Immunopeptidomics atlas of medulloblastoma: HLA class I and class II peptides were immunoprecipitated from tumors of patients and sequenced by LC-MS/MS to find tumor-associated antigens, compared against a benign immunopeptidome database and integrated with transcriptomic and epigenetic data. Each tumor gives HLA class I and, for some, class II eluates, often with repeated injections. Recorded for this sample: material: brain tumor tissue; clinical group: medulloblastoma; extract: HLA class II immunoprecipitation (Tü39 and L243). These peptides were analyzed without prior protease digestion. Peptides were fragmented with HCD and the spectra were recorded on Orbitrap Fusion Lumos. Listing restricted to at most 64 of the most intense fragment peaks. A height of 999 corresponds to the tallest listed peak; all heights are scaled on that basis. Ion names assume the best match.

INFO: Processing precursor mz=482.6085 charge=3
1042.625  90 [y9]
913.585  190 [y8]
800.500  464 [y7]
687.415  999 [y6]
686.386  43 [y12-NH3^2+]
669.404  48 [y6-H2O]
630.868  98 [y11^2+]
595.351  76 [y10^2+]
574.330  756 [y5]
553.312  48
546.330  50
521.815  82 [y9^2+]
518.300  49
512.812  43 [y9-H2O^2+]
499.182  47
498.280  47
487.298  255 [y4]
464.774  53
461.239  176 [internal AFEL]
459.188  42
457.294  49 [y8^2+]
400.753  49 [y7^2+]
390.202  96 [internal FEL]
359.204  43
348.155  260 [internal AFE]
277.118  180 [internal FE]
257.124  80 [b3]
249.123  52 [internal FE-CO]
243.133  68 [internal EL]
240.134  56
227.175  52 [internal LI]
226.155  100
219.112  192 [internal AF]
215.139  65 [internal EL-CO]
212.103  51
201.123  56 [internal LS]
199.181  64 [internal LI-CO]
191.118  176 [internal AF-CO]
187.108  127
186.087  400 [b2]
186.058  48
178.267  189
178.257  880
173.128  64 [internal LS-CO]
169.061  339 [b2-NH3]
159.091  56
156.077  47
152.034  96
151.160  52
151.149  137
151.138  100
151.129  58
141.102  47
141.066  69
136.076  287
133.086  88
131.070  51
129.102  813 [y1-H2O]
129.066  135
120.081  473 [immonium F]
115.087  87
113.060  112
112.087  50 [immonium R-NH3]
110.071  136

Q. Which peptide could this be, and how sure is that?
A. GQAFELILSPRSK (99%)

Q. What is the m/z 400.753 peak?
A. The ion observed at m/z 400.753 is y7^2+. It represents the last 7 residues (ILSPRSK), charge 2+.

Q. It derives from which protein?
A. Stathmin (STMN1, P16949), residues 17 to 29.

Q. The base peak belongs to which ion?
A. m/z 687.415 is labelled y6, which refers to the last 6 residues (LSPRSK), charge 1+.